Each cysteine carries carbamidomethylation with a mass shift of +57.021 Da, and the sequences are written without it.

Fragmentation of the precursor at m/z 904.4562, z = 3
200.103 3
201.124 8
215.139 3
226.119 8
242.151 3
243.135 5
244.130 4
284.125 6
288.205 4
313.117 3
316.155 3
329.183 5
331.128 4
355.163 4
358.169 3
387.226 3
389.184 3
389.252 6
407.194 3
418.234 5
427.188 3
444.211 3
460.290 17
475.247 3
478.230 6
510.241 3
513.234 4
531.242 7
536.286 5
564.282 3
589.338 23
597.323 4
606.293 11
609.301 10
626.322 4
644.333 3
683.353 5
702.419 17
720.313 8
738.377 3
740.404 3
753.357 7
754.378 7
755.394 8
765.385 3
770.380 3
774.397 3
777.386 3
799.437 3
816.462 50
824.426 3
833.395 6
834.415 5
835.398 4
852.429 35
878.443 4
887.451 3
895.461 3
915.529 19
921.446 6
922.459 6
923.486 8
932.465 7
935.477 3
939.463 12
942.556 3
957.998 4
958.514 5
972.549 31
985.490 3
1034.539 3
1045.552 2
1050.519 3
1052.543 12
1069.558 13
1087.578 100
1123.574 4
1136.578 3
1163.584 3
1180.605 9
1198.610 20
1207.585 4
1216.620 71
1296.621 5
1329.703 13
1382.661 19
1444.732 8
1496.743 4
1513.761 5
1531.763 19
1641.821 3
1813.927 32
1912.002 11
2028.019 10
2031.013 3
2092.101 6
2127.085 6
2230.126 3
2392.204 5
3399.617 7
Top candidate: DKYAQFVSLQSDLEN(deam)GVNLEATIR - confident, 99%
Modified residues: deamidation on N15
Elemental formula: C118H187N31O42
Calculated monoisotopic mass: 2710.3450 Da
Share of listed intensity explained: 69%
Cleavages seen: 21 of 23
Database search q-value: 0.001
Observed mass: 2710.347 Da
Order not shown by the fragments: D1-K2, I23-R24
Interpreted peaks: {"288.205": "y2", "389.252": "y3", "460.290": "y4", "589.338": "y5", "702.419": "y6", "816.462": "y7", "915.529": "y8", "972.549": "y9", "1087.578": "y10", "1216.620": "y11", "1329.703": "y12", "1444.732": "y13", "1531.763": "y14", "244.130": "b2", "407.194": "b3", "478.230": "b4", "606.293": "b5", "753.357": "b6", "852.429": "b7", "939.463": "b8", "1052.543": "b9", "1180.605": "b10", "1382.661": "b12", "799.437": "y7-NH3", "1069.558": "y10-H2O", "1198.610": "y11-H2O", "1513.761": "y14-H2O", "1641.821": "y15-H2O", "878.443": "y16-NH3²⁺", "226.119": "b2-H2O", "389.184": "b3-H2O", "834.415": "b7-H2O", "835.398": "b7-NH3", "921.446": "b8-H2O", "1034.539": "b9-H2O", "1163.584": "b10-NH3", "200.103": "internal-AQ", "201.124": "internal-SL", "215.139": "internal-TI", "242.151": "internal-LQ", "243.135": "internal-LE", "313.117": "internal-QSD-H2O", "329.183": "internal-SLQ", "331.128": "internal-QSD", "444.211": "internal-LQSD"}

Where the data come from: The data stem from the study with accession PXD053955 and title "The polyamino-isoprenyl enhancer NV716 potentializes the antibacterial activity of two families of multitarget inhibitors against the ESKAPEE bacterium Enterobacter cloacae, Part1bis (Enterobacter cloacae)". The sample derives from Enterobacter cloacae. Sample details: strain: ATCC 23355; material: cell lysate; extract: streptavidin enrichment of click-labelled proteins. The proteins had been digested by trypsin. Acquired on Q Exactive Plus. Charge deconvolution was applied to those fragments whose charge was readable.